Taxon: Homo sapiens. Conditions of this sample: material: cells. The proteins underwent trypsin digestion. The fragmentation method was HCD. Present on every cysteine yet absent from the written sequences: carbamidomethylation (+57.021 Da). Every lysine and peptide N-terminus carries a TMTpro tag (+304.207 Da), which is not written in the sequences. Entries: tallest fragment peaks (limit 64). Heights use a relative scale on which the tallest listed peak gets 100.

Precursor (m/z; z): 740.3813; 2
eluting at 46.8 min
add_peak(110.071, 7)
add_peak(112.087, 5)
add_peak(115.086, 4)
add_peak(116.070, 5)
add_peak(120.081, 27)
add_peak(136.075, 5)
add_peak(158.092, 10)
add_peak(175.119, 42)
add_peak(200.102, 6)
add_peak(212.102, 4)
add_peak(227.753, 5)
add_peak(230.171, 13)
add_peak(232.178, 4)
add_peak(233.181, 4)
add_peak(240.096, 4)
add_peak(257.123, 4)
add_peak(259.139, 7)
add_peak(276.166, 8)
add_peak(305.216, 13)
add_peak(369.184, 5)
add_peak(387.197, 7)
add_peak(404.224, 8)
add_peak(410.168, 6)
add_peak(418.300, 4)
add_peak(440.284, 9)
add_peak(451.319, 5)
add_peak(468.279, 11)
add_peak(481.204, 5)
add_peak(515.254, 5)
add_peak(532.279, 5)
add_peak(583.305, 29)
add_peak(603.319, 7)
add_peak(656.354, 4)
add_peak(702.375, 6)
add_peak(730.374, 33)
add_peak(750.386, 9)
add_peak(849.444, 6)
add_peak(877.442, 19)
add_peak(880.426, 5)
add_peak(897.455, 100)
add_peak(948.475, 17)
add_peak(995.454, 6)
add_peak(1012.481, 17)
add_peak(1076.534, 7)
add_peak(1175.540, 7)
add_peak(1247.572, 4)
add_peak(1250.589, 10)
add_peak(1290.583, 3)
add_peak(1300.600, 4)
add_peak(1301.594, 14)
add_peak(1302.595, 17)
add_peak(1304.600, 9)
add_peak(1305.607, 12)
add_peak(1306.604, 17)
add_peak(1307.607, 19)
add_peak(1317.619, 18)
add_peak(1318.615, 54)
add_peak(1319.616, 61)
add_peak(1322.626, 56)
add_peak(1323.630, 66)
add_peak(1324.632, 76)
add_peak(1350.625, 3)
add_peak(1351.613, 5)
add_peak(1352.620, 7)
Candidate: YDFFAQQTR
Certainty: 99%
Close rivals: none found
PTMs: only the fixed ones; Chemical formula: C62[13C]7H99N15[15N]2O19; Precursor mass error: +0.1 ppm; Share of listed intensity explained: 45%; Backbone bonds with an ion: 8 of 8; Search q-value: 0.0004; From protein: Mesoderm induction early response protein 1 (MIER1, Q8N108); Taxon: Homo sapiens; Observed mass: 1478.748 Da
Assignments:
mz,ion
112.087,Imm-R-17
120.081,Imm-F
136.075,Imm-Y
158.092,y1-17
175.119,y1
200.102,int. AQ
257.123,int. QQ
259.139,y2-17
276.166,y2
305.216,cleaved tag
387.197,y3-17
404.224,y3
410.168,int. DFF
440.284,a1
468.279,b1
481.204,int. DFFA
515.254,y4-17
532.279,y4
583.305,b2
603.319,y5
702.375,a3
730.374,b3
750.386,y6
849.444,a4
877.442,b4
880.426,y7-17
897.455,y7
948.475,b5
995.454,y8-17
1012.481,y8
1076.534,b6